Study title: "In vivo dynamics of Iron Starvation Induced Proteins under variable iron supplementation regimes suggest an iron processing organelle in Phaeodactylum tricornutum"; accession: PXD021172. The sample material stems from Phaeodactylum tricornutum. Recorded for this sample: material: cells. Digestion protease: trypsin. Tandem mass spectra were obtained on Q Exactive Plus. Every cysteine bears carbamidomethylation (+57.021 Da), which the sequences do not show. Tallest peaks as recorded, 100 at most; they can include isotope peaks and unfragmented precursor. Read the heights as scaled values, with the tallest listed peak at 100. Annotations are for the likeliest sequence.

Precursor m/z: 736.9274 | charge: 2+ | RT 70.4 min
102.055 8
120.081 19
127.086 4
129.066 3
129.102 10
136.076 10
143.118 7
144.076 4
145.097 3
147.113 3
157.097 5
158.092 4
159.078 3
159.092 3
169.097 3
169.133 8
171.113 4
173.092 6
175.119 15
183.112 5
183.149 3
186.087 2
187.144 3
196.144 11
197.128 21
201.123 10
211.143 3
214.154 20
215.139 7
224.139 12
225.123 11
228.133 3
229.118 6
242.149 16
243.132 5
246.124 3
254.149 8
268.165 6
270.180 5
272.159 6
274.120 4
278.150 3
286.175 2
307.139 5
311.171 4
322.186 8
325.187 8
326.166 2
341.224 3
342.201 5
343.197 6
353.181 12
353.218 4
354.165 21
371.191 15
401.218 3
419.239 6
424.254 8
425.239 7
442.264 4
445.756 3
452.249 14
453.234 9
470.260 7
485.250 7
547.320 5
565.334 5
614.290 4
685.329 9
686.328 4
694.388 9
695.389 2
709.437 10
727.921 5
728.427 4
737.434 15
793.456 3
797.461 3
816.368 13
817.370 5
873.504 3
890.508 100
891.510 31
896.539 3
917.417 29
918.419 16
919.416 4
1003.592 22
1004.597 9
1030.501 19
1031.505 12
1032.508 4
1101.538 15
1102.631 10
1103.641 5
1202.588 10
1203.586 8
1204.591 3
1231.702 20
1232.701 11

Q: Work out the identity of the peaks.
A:
y8	890.508
y8 isotope	891.510
y9	1003.592
b3-17	354.165
int PV	197.128
y11	1231.702
a2	214.154
immonium F	120.081
b2	242.149
y1	175.119
b3	371.191
b4-18	452.249
b3-18	353.181
b2-18	224.139
y11 isotope	1232.701
b2-17	225.123
int EV-28	201.123
y9 isotope	1004.597
b4-17	453.234
y6	694.388
immonium E	102.055
int GIT-18	254.149
int PV-28	169.133
b4	470.260
int GI-28	143.118
int IT	215.139
int EV	229.118
int GIT	272.159
a3	343.197
int LE	243.132
precursor-18(2+)	727.921
y5	547.320
b5-18	565.334
int LEV	342.201
a4	442.264
int GI	171.113
y1-17	158.092
precursor-18(2+) isotope	728.427
int PVFG	401.218
y7	793.456
int LP-28	183.149
int IT-28	187.144
y8(2+)	445.756
int LP	211.143
y6 isotope	695.389

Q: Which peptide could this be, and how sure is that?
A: QLEVLPVFGITTR (0.99)

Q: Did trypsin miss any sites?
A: No.

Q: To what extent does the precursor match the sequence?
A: The mass error is +0.3 ppm, as the calculated m/z is 736.9272.

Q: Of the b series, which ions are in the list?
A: b2, b3 and b4.